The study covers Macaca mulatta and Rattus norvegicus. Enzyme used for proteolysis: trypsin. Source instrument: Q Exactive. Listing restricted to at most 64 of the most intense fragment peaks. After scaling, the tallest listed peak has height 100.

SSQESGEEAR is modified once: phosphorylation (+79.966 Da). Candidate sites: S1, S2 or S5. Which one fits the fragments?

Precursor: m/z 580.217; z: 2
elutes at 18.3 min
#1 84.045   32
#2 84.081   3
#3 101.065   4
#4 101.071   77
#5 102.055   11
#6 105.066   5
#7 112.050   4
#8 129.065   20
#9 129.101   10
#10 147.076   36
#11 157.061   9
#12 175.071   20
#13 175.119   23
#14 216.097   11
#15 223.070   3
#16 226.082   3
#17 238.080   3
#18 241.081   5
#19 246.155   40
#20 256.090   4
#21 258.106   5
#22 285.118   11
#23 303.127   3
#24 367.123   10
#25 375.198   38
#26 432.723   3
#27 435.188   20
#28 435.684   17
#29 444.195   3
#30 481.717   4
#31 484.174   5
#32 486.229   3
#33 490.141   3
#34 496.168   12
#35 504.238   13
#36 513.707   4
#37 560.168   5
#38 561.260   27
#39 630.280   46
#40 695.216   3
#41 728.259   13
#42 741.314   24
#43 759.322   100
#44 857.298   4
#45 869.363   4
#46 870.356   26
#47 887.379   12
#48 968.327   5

The residue carrying it is S5: SSQES[Phospho]GEEAR. For b2 at 175.071, y6 at 728.259 and y7 at 857.298, S5 gives a match and placement on S2 gives none. Putting the modification on S5 matches b2 at 175.071, y6 at 728.259 and y7 at 857.298; putting it on S1 does not.

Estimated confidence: 0.99
Assigned peaks: y1 (175.119), y2 (246.155), y3 (375.198), y4 (504.238), y5 (561.260), y6 (728.259), y7 (857.298), b2 (175.071), b3 (303.127), y4-H2O (486.229), y6-H3PO4 (630.280), y7-H3PO4 (759.322), y8-H3PO4 (887.379), y8-NH3 (968.327), y8-H3PO4(2+) (444.195), y8-H2O(2+) (484.174), b2-H2O (157.061), b3-H2O (285.118), a2 (147.076), int SQ (216.097), int QE (258.106), imm. E-H2O (84.045), imm. Q (101.071), imm. E (102.055)